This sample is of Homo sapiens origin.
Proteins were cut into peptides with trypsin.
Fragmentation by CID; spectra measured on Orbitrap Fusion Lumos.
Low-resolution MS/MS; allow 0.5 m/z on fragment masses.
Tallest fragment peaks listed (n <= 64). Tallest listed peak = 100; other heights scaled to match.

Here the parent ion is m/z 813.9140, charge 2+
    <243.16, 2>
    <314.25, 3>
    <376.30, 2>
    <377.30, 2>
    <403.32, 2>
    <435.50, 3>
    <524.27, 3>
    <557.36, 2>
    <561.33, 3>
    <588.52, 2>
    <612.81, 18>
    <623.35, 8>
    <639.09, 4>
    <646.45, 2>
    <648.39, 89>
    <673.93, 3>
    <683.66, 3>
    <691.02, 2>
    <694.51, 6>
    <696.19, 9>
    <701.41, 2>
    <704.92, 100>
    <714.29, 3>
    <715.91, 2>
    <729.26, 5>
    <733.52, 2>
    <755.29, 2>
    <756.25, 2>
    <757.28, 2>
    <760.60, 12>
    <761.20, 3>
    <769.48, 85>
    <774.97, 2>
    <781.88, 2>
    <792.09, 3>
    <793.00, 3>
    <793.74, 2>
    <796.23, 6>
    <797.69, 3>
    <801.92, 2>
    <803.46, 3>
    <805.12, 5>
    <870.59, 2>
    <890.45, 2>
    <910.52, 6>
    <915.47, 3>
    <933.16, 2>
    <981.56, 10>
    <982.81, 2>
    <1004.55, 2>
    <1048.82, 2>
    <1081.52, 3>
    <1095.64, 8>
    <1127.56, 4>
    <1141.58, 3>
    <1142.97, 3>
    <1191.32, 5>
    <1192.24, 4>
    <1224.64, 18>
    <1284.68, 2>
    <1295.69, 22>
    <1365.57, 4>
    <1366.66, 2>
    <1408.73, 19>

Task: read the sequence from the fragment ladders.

Precursor m/z = 813.9140, charge = 2+, neutral mass = 1625.813 Da.

b series from the N-terminal end, starting value H+ (1.007):
b1 377.30: +376.29 = F with the terminal +229.16
b2 524.27: +146.97 = F
b3 623.35: +99.08 = V
b4 694.51: +71.16 = A
b6 910.52: +216.01 = perhaps D + T, or E + S (order unknown)
b7 981.56: +71.04 = A
b8 1095.64: +114.08 = N
b9 1224.64: +129.00 = E
b10 1295.69: +71.05 = A
b11 1408.73: +113.04 = L/I
The gap from the last b ion to the whole peptide (MH+, less water) is 200.08, which corresponds to perhaps A + E, or L/I + S, or T + V (order unknown)

Combined: [TMT6plex]-FFVA<gap 216.01>ANEAL<gap 200.08>. These steps give only the mass of each gap. L stands for leucine or isoleucine, which have the same mass.

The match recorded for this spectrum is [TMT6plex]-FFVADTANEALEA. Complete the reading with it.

Gap 216.01 -> DT (216.075)
Gap 200.08 -> EA (200.080)
Peptide mass: 1625.814 Da (calculated).

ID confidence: 0.99
Assigned peaks: [(403.32, "y4"), (1004.55, "y10"), (377.30, "b1"), (524.27, "b2"), (623.35, "b3"), (694.51, "b4"), (910.52, "b6"), (981.56, "b7"), (1095.64, "b8"), (1224.64, "b9"), (1295.69, "b10"), (1408.73, "b11"), (314.25, "y3-H2O"), (915.47, "y9-H2O"), (805.12, "precursor-H2O^2")]